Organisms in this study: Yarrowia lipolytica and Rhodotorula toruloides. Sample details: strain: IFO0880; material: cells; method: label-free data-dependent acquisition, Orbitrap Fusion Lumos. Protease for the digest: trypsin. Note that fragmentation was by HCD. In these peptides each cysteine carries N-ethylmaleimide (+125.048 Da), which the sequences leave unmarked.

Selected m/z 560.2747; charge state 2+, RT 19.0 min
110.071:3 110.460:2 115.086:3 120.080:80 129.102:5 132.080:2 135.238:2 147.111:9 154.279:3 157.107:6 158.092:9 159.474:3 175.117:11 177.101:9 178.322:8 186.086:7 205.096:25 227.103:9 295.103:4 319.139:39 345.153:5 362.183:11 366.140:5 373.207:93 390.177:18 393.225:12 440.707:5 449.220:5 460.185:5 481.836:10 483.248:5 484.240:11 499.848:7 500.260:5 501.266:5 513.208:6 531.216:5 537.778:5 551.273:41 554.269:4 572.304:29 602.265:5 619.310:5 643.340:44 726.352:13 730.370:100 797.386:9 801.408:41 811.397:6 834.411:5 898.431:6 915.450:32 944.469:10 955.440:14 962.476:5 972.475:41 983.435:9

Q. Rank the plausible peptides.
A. FGNASAAQPEK, confident, 99%

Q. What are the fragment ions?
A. 730.37 [y7]; 373.21 [y3]; 120.08 [Imm-F]; 643.34 [y6]; 551.27 [precursor-H2O++]; 801.41 [y8]; 972.48 [y10]; 319.14 [b3]; 915.45 [y9]; 572.30 [y5]; 205.10 [b2]; 390.18 [b4]; 362.18 [a4]; 484.24 [y4-NH3]; 147.11 [y1]; 158.09 [internal NA-CO]; 177.10 [a2]; 227.10 [internal PE]; 186.09 [internal NA]; 898.43 [y9-NH3]; 501.27 [y4]; 129.10 [y1-H2O]; 531.22 [b6-NH3]; 449.22 [y9-H2O++]; 460.19 [b5-NH3]
Another precursor seems to contribute: RQTNPEAFR (2+, m/z 559.79): 175.12 [y1]; 393.23 [y3]; 500.26 [b4]; 726.35 [b6]; 797.39 [b7]; 834.41 [y7]